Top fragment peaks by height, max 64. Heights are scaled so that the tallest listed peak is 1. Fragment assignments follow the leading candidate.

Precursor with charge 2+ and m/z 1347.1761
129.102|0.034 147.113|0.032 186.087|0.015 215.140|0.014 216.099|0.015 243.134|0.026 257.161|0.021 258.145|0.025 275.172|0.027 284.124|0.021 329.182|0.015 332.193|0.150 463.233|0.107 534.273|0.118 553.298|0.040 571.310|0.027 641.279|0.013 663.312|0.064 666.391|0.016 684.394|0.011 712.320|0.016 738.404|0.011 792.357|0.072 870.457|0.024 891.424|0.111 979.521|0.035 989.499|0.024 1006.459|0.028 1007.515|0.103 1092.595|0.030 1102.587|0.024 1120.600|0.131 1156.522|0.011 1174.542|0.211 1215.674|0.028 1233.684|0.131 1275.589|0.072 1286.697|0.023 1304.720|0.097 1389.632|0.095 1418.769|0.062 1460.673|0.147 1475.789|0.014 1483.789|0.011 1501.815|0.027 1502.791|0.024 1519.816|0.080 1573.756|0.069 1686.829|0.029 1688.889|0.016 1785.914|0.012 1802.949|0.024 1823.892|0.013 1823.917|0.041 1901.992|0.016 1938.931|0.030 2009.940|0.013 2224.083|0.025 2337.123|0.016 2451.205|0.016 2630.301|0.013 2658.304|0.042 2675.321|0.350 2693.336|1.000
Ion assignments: 129.10 -> y1-H2O; 147.11 -> y1; 186.09 -> AN internal; 215.14 -> a2; 216.10 -> NT internal; 243.13 -> b2; 257.16 -> y2-H2O; 258.15 -> y2-NH3; 275.17 -> y2; 284.12 -> PAD internal; 329.18 -> LNT internal; 332.19 -> y3; 463.23 -> y4; 534.27 -> y5; 553.30 -> b5-H2O; 571.31 -> b5; 641.28 -> PADVEE internal; 663.31 -> y6; 684.39 -> b6; 738.40 -> b7-NH3; 792.36 -> y7; 870.46 -> b8; 891.42 -> y8; 979.52 -> a9; 989.50 -> b9-H2O; 1006.46 -> y9; 1007.52 -> b9; 1102.59 -> b10-H2O; 1120.60 -> b10; 1156.52 -> y11-H2O; 1174.54 -> y11; 1215.67 -> b11-H2O; 1233.68 -> b11; 1275.59 -> y12; 1304.72 -> b12; 1389.63 -> y13; 1418.77 -> b13; 1460.67 -> y14; 1501.82 -> b14-H2O; 1502.79 -> b14-NH3; 1519.82 -> b14; 1573.76 -> y15; 1686.83 -> y16; 1785.91 -> b17-NH3; 1823.89 -> y17; 1901.99 -> b18; 1938.93 -> y18; 2224.08 -> y21; 2451.21 -> y23; 2693.34 -> prec
Ranking:
1. ELLNTLADHLLANTPADVEEAMGQK, 0.99
Modifications: none; Chemical formula: C115H189N31O41S; Mass error: -0.1 ppm; Bonds covered: 21 of 24; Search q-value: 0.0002; Source protein: Elongation factor Ts (tsf, P80700); Precursor neutral mass: 2692.338 Da; Stretches of unproven order: E1-L2, L3-N4, P15-A16

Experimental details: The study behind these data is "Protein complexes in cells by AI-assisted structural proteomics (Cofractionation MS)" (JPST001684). Source species: Bacillus subtilis subsp. subtilis str. 168. Experimental condition: strain: 168. The digest was prepared with trypsin. Spectra were acquired on Q Exactive.